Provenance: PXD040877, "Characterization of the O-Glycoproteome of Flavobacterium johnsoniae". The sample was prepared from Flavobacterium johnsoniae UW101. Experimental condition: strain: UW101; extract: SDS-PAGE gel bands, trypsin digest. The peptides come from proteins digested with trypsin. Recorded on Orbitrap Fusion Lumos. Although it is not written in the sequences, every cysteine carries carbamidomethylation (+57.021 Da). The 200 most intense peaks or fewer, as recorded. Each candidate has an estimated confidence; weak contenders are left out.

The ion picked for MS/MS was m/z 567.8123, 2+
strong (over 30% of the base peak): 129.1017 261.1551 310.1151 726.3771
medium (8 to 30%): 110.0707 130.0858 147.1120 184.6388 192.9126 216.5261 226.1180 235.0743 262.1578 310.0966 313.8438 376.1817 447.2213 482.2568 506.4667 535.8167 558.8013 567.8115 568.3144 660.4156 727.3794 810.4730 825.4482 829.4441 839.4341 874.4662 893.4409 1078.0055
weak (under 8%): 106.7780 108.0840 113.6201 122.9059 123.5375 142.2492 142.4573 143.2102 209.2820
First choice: KISM[Oxidation]LVAN[Deamidated]NK
Match probability: 99%
Modified residues: oxidation on M4 and deamidation on N8
Chemical formula: C48H87N13O16S
Theoretical neutral mass: 1133.6114 Da
Bond coverage: 5 of 9
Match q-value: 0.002
Protein's organism: Flavobacterium johnsoniae
Order taken from the database: K1-I2, S3-V6
Ions assigned: 147.1120 [y1], 261.1551 [y2], 376.1817 [y3], 447.2213 [y4], 893.4409 [y8], 874.4662 [b8], 129.1017 [y1-H2O], 130.0858 [y1-NH3], 829.4441 [y8-CH4SO], 810.4730 [b8-CH4SO], 535.8167 [precursor-CH4SO^2], 558.8013 [precursor-H2O^2], 567.8115 [precursor^2], 262.1578 [y2+i], 568.3144 [precursor^2+i]